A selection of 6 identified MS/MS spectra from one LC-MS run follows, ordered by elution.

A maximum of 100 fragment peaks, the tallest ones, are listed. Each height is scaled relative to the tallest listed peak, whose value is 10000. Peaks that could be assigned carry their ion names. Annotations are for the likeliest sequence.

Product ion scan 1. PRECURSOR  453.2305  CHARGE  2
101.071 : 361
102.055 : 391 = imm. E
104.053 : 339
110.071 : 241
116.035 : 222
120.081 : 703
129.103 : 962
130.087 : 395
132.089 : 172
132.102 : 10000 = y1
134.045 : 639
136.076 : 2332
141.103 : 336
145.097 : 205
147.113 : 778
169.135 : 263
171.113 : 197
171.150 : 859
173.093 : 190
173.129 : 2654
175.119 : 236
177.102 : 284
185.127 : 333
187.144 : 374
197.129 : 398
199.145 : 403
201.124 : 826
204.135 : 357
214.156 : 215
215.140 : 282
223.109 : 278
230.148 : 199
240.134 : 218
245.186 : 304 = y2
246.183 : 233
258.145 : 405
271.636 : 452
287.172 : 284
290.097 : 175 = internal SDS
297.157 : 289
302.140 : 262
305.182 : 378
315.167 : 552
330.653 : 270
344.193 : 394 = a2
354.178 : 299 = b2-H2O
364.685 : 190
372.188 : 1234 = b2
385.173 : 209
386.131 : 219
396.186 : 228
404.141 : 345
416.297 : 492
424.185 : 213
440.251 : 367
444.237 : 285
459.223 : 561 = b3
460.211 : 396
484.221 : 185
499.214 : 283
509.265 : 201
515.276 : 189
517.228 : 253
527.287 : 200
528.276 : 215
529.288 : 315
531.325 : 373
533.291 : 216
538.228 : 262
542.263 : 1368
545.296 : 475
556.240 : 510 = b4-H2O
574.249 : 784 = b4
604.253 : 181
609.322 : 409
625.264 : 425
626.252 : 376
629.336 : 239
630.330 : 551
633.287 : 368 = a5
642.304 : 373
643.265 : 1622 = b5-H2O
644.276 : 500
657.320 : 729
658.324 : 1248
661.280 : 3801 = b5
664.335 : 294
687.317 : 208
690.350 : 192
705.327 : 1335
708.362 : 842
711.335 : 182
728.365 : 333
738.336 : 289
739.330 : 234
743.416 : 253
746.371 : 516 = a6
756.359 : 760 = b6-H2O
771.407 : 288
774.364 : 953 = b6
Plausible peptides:
1. K(gg)ESDSII (98%)

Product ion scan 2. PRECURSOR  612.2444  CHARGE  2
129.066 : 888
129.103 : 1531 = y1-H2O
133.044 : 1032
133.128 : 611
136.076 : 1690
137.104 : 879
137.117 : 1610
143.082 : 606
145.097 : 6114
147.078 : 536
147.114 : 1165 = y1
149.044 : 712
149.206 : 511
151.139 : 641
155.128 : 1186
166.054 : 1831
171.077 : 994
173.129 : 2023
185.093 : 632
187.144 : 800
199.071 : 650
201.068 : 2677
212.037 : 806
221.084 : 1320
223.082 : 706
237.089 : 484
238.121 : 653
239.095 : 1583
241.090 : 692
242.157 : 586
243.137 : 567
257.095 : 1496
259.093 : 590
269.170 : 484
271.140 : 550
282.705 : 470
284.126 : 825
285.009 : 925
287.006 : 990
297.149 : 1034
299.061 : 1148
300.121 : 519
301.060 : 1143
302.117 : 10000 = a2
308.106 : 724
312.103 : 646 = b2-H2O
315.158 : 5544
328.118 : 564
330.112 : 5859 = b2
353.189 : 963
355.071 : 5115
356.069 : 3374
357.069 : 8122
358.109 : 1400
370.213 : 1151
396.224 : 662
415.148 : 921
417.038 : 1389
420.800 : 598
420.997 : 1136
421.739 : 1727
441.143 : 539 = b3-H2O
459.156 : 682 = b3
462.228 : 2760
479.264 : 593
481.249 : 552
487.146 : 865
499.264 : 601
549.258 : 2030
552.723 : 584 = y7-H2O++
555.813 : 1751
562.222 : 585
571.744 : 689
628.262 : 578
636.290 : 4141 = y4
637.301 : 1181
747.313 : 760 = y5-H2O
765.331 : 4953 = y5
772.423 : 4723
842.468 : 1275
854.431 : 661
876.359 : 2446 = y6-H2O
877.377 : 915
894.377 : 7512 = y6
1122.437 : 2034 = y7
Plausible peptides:
1. TC[+125.0477]EEC[+125.0477]NFK (90%)

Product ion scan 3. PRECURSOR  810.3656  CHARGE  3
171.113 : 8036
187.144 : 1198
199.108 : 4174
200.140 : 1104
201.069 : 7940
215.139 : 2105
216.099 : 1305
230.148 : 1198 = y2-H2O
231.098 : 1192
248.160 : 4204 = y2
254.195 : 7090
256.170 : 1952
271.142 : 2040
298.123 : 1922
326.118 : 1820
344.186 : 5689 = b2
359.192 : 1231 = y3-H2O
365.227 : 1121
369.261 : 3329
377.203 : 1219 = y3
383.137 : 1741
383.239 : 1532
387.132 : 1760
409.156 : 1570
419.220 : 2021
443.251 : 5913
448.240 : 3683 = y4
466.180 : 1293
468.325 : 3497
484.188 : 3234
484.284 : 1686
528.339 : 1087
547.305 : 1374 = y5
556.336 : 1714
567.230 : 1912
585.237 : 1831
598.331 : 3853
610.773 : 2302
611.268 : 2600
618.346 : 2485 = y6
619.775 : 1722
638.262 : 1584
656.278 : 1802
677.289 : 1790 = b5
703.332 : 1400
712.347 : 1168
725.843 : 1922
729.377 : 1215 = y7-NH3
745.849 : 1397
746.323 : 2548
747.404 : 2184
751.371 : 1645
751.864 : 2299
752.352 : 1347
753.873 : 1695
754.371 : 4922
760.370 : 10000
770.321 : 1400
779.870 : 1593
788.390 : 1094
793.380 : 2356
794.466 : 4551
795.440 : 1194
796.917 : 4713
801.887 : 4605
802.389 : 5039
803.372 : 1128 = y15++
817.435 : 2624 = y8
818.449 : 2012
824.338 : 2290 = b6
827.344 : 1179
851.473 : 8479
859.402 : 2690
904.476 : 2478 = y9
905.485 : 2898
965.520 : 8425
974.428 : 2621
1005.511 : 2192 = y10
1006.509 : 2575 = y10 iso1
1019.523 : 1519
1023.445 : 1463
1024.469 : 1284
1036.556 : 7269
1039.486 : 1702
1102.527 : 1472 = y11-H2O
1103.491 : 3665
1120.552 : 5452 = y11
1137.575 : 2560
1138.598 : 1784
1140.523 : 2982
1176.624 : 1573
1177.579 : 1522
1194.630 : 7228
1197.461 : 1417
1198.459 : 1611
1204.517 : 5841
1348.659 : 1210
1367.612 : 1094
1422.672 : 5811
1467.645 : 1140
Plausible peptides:
1. TK(gg)SDMM(ox)EENIDTSAQAVAETK (90%)
2. TK(gg)SDM(ox)MEENIDTSAQAVAETK (10%)

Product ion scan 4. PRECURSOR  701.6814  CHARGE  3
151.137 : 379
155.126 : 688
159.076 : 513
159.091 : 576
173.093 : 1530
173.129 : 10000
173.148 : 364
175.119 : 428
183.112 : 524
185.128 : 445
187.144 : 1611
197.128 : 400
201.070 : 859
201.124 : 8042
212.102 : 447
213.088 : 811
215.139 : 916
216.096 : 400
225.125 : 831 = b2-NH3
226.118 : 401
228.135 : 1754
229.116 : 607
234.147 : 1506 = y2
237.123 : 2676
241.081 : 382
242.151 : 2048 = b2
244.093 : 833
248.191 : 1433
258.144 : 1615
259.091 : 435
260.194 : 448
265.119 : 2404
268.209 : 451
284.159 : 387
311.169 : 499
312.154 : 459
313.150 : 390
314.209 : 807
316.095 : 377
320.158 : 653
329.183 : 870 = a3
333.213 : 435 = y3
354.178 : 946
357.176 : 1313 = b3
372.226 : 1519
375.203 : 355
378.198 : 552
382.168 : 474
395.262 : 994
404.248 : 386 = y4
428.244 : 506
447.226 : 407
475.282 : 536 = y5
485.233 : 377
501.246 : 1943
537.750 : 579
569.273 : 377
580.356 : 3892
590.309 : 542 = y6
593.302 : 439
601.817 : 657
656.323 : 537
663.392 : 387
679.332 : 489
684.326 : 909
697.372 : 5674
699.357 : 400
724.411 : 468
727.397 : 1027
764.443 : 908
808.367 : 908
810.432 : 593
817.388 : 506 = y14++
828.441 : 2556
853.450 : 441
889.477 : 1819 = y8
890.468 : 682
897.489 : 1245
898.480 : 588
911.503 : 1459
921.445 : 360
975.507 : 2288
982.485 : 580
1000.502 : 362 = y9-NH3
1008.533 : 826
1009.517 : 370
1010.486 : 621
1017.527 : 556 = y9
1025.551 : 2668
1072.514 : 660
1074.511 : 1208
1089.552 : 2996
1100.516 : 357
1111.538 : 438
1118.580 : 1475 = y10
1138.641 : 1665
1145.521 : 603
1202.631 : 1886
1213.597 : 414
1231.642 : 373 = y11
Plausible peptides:
1. LQDLSSC[+125.0477]ITQGK[+114.0429]DAAVSK (90%)

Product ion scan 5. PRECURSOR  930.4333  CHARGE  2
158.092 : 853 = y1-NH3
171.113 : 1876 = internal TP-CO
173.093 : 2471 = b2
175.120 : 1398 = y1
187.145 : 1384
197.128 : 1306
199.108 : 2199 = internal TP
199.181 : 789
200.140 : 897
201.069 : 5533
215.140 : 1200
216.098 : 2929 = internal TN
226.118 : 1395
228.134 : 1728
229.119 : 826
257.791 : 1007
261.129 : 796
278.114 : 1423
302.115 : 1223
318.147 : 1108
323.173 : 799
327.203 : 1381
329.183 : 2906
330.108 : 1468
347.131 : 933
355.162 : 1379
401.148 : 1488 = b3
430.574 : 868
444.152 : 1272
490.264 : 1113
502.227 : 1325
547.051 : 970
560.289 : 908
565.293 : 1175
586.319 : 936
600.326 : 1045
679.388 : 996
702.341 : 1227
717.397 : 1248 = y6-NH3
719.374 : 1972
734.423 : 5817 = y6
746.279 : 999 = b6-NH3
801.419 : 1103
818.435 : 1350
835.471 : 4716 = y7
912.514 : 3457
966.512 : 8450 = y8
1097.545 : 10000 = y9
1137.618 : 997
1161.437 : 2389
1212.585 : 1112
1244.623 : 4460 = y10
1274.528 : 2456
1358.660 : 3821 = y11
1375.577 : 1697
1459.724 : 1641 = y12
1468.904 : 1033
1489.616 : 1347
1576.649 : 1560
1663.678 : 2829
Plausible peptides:
1. TAC[+125.0477]TNFMMTPYVVTR (90%)

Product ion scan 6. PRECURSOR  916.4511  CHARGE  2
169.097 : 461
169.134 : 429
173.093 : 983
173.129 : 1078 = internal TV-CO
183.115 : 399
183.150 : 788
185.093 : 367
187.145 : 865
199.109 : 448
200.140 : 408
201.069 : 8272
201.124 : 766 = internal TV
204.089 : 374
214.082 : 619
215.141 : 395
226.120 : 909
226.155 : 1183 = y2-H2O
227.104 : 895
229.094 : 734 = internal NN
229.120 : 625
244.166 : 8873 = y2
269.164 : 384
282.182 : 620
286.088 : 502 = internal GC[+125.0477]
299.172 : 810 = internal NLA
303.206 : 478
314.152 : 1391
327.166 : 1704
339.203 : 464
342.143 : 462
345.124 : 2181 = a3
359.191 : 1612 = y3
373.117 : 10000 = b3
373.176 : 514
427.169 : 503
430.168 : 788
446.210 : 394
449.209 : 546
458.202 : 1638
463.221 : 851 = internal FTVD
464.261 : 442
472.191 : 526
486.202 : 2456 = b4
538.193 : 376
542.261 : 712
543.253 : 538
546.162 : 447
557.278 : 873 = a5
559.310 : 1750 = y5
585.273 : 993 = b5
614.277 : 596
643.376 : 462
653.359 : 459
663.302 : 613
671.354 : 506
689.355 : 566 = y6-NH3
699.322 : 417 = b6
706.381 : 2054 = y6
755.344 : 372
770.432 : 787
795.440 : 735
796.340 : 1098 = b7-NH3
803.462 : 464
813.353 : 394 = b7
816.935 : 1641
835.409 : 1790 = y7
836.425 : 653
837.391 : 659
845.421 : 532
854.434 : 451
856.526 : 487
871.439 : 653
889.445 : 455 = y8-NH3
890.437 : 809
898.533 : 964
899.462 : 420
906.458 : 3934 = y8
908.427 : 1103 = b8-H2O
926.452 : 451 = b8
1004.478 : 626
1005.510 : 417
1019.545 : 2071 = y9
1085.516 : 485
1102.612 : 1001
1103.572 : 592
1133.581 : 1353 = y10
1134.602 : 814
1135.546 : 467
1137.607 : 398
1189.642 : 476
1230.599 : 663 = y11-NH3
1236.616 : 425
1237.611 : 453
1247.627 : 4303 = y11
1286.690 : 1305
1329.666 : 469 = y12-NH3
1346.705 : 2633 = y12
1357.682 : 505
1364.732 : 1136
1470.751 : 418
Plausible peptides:
1. SGC[+125.0477]IVNNLAEFTVDPK (90%)

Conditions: The material is from Homo sapiens. Recorded for this sample: strain: HAP1; material: cells; dose: 5 µM; time: 4 hours; extract: diGly (ubiquitin remnant) peptide enrichment. Protease for the digest: trypsin. MS instrument: Q Exactive Plus | fragmentation: HCD.